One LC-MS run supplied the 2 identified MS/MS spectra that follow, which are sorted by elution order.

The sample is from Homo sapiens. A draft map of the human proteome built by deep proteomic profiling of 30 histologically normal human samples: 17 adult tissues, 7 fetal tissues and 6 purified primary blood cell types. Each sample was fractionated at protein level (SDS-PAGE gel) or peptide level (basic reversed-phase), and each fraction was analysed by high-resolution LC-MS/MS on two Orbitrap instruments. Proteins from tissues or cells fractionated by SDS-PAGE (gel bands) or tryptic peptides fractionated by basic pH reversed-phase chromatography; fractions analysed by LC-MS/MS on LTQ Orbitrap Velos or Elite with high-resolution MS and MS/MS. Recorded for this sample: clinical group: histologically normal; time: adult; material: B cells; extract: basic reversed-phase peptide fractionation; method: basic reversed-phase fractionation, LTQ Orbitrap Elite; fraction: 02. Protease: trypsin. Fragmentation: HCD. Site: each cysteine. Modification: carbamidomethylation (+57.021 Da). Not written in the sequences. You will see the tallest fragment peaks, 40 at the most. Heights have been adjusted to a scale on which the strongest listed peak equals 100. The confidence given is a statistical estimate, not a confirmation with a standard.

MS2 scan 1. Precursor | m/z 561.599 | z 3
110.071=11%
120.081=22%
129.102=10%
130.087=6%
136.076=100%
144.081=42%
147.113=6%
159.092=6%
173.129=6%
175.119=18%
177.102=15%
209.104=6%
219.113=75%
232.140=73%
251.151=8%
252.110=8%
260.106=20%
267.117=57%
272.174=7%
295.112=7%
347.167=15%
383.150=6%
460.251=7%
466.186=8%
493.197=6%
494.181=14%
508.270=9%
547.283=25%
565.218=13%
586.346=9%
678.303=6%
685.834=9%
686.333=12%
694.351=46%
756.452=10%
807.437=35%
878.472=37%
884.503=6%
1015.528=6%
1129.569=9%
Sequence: YMQMNHALFSLN[Deamidated]GR, 99%
PTMs: deamidation on N12
Peak annotations: 175.119 (y(1) +R), 232.140 (y(2) +G), 347.167 (y(3) +N[Deamidated]), 460.251 (y(4) +L), 547.283 (y(5) +S), 694.351 (y(6) +F), 807.437 (y(7) +L), 878.472 (y(8) +A), 1015.528 (y(9) +H), 508.270 (y(9)++), 1129.569 (y(10) +N), 295.112 (b(2) +YM), 685.834 (y(12)-H2O++), 686.333 (y(12)-NH3++), 267.117 (a(2)), 209.104 (int(HA)), 252.110 (int(NH)), 260.106 (int(MQ)), 383.150 (int(MNH)), 110.071 (H immonium), 120.081 (F immonium), 136.076 (Y immonium)

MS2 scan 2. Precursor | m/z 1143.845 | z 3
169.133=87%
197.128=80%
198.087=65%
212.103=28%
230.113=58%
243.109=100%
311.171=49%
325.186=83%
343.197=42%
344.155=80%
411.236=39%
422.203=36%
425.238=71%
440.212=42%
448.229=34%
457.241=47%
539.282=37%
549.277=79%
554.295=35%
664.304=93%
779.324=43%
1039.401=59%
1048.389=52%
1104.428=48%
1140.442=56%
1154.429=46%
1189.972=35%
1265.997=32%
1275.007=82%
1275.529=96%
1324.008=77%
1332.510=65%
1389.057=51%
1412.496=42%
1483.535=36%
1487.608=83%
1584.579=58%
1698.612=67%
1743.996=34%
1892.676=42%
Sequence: ITQNPVINGNVALSDGHN[Deamidated]TAEEDMEDDTSWR, 95%
PTMs: deamidation on N18
Peak annotations: 448.229 (y(3) +SWR), 549.277 (y(4) +T), 664.304 (y(5) +D), 779.324 (y(6) +D), 1039.401 (y(8) +ME), 1154.429 (y(9) +D), 1483.535 (y(12) +AEE), 1048.389 (y(18)++), 1140.442 (y(20)++ +AL), 1189.972 (y(21)++ +V), 1275.529 (y(23)++ +GN), 1389.057 (y(25)++ +IN), 343.197 (b(3) +ITQ), 457.241 (b(4) +N), 554.295 (b(5) +P), 1324.008 (y(24)-NH3++), 197.128 (b(2)-H2O), 325.186 (b(3)-H2O), 440.212 (b(4)-NH3), 212.103 (int(NP)), 230.113 (int(TQ)), 243.109 (int(QN)), 311.171 (int(NPV)), 344.155 (int(TQN))